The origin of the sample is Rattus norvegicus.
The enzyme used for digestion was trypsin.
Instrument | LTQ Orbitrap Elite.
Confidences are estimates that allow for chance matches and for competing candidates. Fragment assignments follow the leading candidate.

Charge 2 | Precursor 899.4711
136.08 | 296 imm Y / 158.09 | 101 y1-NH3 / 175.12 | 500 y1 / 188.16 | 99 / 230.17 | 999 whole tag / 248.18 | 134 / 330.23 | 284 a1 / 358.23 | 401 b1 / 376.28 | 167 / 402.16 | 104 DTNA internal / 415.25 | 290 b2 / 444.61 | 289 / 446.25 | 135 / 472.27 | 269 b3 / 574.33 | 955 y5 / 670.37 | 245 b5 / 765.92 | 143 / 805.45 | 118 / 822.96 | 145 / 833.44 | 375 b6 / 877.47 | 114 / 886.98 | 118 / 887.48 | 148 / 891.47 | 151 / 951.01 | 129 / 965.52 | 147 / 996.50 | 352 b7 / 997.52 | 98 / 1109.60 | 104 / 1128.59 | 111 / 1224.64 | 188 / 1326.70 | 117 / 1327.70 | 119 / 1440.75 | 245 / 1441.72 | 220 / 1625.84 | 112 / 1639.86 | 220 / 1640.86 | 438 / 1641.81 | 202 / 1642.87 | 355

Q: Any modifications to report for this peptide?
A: Yes, this peptide carries a TMT 6/10/11-plex tag on the N-terminus.

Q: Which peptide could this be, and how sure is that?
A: (tmt)-QGGPTYYIDTNALR (very strong)

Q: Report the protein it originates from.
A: Actin-like protein 6A (Actl6a, Q4KM87), residues 63 to 76 (other genes whose proteins hold it: 1).

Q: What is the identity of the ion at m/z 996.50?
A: m/z 996.50 is identified as b7, representing the first 7 residues (QGGPTYY), charge 1+.

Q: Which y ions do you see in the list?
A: y1 and y5.

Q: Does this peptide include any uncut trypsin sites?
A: No missed cleavages.